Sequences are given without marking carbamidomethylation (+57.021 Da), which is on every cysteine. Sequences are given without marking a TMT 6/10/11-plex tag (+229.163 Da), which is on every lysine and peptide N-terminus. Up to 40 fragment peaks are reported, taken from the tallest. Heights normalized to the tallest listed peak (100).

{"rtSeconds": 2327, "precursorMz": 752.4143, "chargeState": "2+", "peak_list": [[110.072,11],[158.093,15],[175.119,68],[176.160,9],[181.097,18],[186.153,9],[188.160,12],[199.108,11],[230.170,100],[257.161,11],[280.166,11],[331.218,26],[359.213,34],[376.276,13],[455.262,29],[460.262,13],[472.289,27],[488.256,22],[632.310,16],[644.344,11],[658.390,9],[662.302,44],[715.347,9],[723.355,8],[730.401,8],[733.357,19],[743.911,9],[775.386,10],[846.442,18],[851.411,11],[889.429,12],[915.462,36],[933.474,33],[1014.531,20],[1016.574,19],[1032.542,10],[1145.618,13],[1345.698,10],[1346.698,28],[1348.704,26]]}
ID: EEGSTLSVPTVR
Probability: 99%
Lower-ranked matches: none close
Modifications: only the fixed ones | Elemental formula: C61[13C]4H111N16[15N]O23 | Calculated mass: 1502.8143 Da | Explained intensity: 70% | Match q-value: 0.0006 | Source protein: Zinc phosphodiesterase ELAC protein 2 (Elac2, Q80Y81) | Protein positions: 403-414 | Organism: Mus musculus | Observed mass: 1502.814 Da | Order taken from the database: G3-S4, P9-V11
Explained peaks:
* 158.093 = y1-NH3
* 175.119 = y1
* 181.097 = int(PT-H2O)
* 199.108 = int(PT)
* 230.170 = whole tag
* 257.161 = y2-NH3
* 331.218 = a1
* 359.213 = b1
* 455.262 = y4-NH3
* 460.262 = a2
* 472.289 = y4
* 488.256 = b2
* 632.310 = b4
* 658.390 = y6
* 715.347 = b5-H2O
* 733.357 = b5
* 846.442 = b6
* 915.462 = b7-H2O
* 933.474 = b7
* 1014.531 = b8-H2O
* 1016.574 = y10
* 1032.542 = b8
* 1145.618 = y11

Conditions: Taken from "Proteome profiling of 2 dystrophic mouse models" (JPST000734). organism=Mus musculus. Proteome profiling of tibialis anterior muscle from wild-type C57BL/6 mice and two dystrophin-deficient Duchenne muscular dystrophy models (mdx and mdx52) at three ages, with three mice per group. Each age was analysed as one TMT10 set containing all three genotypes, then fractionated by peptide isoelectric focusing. Conditions of this sample: strain: C57BL/6 background; material: tibialis anterior muscle; health: mixed: healthy and Duchenne muscular dystrophy models; time: 16 weeks of age; multiplexed genotypes: wild type, mdx, mdx52 (3 mice each); fraction: IEF fraction 44. Proteolytic enzyme: trypsin. Data were collected with HCD fragmentation on Q Exactive.